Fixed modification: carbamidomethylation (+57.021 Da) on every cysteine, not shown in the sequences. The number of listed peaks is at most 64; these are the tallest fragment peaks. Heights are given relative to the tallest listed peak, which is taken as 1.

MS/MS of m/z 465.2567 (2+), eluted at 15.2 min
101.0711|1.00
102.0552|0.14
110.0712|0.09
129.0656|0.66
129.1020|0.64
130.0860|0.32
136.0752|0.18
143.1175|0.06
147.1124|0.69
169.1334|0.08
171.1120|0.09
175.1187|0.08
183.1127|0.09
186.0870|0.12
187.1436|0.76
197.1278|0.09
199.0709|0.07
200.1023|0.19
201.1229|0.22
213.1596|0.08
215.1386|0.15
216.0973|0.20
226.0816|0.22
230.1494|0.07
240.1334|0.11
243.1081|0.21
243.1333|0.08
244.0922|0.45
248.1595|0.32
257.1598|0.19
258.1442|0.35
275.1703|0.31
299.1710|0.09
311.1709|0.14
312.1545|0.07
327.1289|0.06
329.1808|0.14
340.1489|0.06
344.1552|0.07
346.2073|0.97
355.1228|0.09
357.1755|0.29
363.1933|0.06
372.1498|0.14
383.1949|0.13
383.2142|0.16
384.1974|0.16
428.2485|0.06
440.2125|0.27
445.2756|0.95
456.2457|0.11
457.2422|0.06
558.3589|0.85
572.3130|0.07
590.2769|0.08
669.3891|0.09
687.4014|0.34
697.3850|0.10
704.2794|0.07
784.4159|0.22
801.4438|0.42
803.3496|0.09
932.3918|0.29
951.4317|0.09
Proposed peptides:
#1 GANELVAQK (near certain, 99%)
PTMs: none
Monoisotopic mass: 928.4978 Da
Bond coverage: 7 of 8
Source protein: T-complex protein 1 subunit alpha (LOC116288248, A0A6P8H3E5)
Measured neutral mass: 928.499 Da
Order not shown by the fragments: G1-A2
Explained peaks: 147.1124: y1 | 275.1703: y2 | 346.2073: y3 | 445.2756: y4 | 558.3589: y5 | 687.4014: y6 | 801.4438: y7 | 129.0656: b2 | 243.1081: b3 | 372.1498: b4 | 129.1020: y1-H2O | 130.0860: y1-NH3 | 257.1598: y2-H2O | 258.1442: y2-NH3 | 329.1808: y3-NH3 | 428.2485: y4-NH3 | 669.3891: y6-H2O | 784.4159: y7-NH3 | 226.0816: b3-NH3 | 355.1228: b4-NH3 | 101.0711: a2 | 344.1552: a4 | 456.2457: parent-H2O 2+ | 143.1175: int VA-CO | 171.1120: int VA | 186.0870: int AN | 200.1023: int AQ | 213.1596: int LV | 215.1386: int EL-CO | 216.0973: int NE-CO | 243.1333: int EL | 244.0922: int NE | 299.1710: int VAQ | 357.1755: int NEL | 102.0552: imm. E

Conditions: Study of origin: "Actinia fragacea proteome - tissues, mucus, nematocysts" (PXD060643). The biological source of the sample is Actinia fragacea. The enzyme used for digestion was trypsin. Source instrument: Q Exactive HF.